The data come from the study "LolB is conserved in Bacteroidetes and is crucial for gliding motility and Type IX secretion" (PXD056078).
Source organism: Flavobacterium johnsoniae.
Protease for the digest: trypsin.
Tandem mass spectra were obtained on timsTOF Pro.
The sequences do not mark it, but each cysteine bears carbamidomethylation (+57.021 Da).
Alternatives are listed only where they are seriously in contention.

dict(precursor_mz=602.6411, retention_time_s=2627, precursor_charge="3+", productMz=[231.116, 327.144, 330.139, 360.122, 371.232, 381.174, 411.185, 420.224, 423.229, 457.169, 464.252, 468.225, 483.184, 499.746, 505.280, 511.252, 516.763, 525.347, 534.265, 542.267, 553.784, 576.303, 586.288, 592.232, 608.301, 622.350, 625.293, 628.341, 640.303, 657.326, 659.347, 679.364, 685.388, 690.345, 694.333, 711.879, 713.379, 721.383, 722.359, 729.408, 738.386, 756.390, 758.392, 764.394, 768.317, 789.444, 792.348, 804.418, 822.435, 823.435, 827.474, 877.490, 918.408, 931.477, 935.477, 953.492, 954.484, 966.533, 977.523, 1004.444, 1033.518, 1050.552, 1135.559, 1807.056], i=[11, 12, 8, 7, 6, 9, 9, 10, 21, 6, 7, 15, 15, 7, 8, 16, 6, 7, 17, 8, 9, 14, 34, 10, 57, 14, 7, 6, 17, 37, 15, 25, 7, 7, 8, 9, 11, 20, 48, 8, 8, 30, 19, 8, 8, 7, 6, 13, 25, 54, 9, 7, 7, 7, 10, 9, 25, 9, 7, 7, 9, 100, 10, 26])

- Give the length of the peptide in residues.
  Peptide length = 16 residues.

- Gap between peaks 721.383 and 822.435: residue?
  Peak-to-peak difference 101.052; matches threonine (T), residue mass 101.048.

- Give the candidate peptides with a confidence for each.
    TQLQDAVPMTLGQEFK [near certain, 99%]

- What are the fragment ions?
  423.229 (y3), 608.301 (y5), 721.383 (y6), 822.435 (y7), 953.492 (y8), 1050.552 (y9), 586.288 (b5), 657.326 (b6), 756.390 (b7), 534.265 (y4-NH3), 804.418 (y7-H2O), 935.477 (y8-H2O), 1033.518 (y9-NH3), 516.763 (y9-H2O++), 640.303 (b6-NH3), 738.386 (b7-H2O)

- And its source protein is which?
  Aspartate ammonia-lyase (SAMN05444388_104181, A0A1M5MI42), residues 188 to 203 (other genes whose proteins hold it: 1).

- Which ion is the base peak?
  The ion observed at m/z 1050.552 is y9. It represents the last 9 residues (PMTLGQEFK), charge 1+.

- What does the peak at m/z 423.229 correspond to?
  m/z 423.229 corresponds to y3, i.e. the last 3 residues (EFK), charge 1+.

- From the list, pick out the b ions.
  b5, b6 and b7.